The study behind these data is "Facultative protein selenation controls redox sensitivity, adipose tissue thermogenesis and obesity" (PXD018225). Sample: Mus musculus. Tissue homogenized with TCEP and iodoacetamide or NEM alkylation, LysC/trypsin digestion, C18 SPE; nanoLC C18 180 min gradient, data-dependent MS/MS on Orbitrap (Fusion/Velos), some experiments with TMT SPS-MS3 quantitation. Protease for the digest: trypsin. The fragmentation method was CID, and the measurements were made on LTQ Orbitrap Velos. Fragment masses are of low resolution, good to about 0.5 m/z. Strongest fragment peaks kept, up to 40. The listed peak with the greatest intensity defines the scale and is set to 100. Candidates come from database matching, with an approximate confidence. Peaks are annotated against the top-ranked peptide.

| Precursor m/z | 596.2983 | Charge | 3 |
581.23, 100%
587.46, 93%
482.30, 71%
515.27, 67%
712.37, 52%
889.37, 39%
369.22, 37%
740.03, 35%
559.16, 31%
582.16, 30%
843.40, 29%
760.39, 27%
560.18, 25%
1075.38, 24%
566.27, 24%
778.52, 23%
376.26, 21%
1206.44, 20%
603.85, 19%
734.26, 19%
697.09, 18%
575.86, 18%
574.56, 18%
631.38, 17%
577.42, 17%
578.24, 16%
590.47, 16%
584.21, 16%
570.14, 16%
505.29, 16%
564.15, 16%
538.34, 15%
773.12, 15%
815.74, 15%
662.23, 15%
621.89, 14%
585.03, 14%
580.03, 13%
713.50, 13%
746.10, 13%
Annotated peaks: 369.22 [y3 +HGR], 482.30 [y4 +I], 581.23 [y5 +V], 712.37 [y6 +M], 631.38 [b4], 760.39 [b5 +E], 889.37 [b6 +T[Formyl]], 1075.38 [b7 +W], 538.34 [b7++], 1206.44 [b8 +M], 603.85 [b8++], 778.52 [b11++ +VIH], 505.29 [y8-H2O++], 590.47 [parent-H2O+++], 582.16 [y5 13C], 713.50 [y6 13C]
Call: [TMT6plex]-NSAEET[Formyl]WMVIHGR (90%)
Mods: a TMT 6/10/11-plex tag on the N-terminus and formylation on T6
Mass error: +3.3 ppm
Bonds covered: 8 of 12
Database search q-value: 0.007
Organism: Mus musculus
Measured neutral mass: 1785.873 Da
Order not fixed by the main ion series: N1-E4, G12-R13